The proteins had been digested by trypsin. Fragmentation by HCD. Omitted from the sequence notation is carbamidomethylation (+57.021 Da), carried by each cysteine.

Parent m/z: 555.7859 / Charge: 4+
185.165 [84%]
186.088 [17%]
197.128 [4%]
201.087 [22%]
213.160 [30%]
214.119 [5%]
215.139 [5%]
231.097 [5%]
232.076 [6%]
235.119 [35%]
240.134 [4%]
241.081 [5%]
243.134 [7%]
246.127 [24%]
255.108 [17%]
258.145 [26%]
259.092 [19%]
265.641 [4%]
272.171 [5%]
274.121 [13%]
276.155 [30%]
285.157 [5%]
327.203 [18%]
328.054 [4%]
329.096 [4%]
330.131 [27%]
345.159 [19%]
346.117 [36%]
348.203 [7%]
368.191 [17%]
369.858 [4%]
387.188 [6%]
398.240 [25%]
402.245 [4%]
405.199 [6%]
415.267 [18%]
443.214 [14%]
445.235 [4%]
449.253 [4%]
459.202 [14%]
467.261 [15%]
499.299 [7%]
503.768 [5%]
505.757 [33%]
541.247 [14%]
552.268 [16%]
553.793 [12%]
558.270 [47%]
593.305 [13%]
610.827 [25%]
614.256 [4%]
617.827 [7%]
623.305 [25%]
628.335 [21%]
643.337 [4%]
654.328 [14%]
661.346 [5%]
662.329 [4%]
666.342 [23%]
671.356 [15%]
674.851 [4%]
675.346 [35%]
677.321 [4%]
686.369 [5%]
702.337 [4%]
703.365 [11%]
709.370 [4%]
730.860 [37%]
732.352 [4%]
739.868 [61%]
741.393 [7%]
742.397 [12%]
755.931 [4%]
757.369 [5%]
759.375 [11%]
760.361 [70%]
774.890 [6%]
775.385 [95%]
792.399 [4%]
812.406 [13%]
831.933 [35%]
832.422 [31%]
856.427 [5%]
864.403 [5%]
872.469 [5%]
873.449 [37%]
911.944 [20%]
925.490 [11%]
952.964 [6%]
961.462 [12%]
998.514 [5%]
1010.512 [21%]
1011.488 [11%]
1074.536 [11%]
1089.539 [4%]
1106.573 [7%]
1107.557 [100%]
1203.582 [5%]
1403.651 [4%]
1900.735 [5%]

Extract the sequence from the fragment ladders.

The neutral mass is 2219.114 Da for the 4+ precursor at m/z 555.7859.

y series | from C-terminus | start H2O + H+ (19.018):
y2 276.155: +257.137 = a gap (could be E + K, or R + T, in either order)
y3 405.199: +129.044 = E
y4 552.268: +147.069 = F
y5 623.305: +71.037 = A
y6 760.361: +137.056 = H
y7 873.449: +113.088 = L/I
y8 1010.512: +137.063 = H
y9 1107.557: +97.045 = P
From the last y ion up to MH+: 1112.56 = an unread stretch

b ladder (N-terminus first), start = proton (1.007):
b2 213.160: +212.153 = a gap (could be L/I + V, in either order)
b3 327.203: +114.043 = N
b4 398.240: +71.037 = A
b5 558.270: +160.030 = C(+57.02)
b6 671.356: +113.086 = L/I
b7 742.397: +71.041 = A

Across the two ladders, b 742.397 to the complement of y 1107.557: 371.18 = an unread stretch

The steps fix [212.153 Da]NACLA[371.18 Da]PHLHAFE[257.137 Da], where a mass stands for residues that they leave open. Leu and Ile weigh the same, so both are written L.

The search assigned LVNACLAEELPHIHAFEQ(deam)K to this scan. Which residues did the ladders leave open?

212.153 Da is LV, whose residues add up to 212.152.
371.18 Da is EEL, whose residues add up to 371.169.
257.137 Da is Q(deam)K, whose residues add up to 257.138.
The whole peptide comes to 2219.104 Da, against 2219.114 measured.

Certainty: 99%
Peak identities:
- a2, 185.17
- NA internal, 186.09
- AE internal, 201.09
- b2, 213.16
- VN internal, 214.12
- EL-CO internal, 215.14
- EE-CO internal, 231.10
- AC internal, 232.08
- PH internal, 235.12
- EE-H2O internal, 241.08
- EL internal, 243.13
- CL-CO internal, 246.13
- y2-H2O, 258.15
- EE internal, 259.09
- CL internal, 274.12
- y2, 276.16
- VNA internal, 285.16
- b3, 327.20
- AEE internal, 330.13
- ACL internal, 345.16
- NAC internal, 346.12
- LPH internal, 348.20
- y9^3, 369.86
- y3-H2O, 387.19
- b4, 398.24
- y3, 405.20
- LAEE internal, 443.21
- NACL internal, 459.20
- y8^2, 505.76
- b5-NH3, 541.25
- y4, 552.27
- b5, 558.27
- y10^2, 610.83
- y5, 623.31
- b6-NH3, 654.33
- y11-H2O^2, 666.34
- b6, 671.36
- y11^2, 675.35
- PHIHAF internal, 703.37
- y12-H2O^2, 730.86
- y12^2, 739.87
- b7, 742.40
- y6, 760.36
- y13^2, 775.39
- y14^2, 831.93
- y7-NH3, 856.43
- y7, 873.45
- y15^2, 911.94
- y8, 1010.51
- y9-H2O, 1089.54
- y9, 1107.56